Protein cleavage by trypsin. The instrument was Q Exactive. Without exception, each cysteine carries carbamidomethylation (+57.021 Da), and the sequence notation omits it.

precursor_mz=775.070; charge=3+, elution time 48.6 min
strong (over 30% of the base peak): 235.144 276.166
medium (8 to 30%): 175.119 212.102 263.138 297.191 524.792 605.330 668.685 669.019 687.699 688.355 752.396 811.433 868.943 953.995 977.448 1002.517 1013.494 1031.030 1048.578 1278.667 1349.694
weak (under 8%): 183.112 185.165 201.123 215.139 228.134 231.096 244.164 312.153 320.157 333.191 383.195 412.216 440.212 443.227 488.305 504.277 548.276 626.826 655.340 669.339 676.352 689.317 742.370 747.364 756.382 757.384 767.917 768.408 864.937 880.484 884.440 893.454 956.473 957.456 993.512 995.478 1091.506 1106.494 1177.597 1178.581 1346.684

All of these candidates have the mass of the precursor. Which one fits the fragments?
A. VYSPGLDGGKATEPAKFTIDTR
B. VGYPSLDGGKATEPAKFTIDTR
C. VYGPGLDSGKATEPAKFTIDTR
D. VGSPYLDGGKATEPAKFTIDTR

Answer: C (VYGPGLDSGKATEPAKFTIDTR). Counting the matched b and y ions gives 13 for A, 14 for B, 18 for C and 11 for D.

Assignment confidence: 0.99
Peaks accounted for: y1 (175.119), internal-GPG (212.102), internal-TI (215.139), internal-TE (231.096), a2 (235.144), b2 (263.138), y2 (276.166), internal-PAK (297.191), b3 (320.157), internal-PGLD (383.195), y4 (504.277), y9++ (524.792), y5 (605.330), y19+++ (668.685), y19+++ isotope (669.019), y6 (752.396), y14++ (767.917), y15++ (811.433), y16++ (868.943), y7 (880.484), y18++ (953.995), b10-H2O (956.473), b10-NH3 (957.456), y19-H2O++ (993.512), y19++ (1002.517), y20++ (1031.030), y9 (1048.578), y11 (1278.667), y12 (1349.694)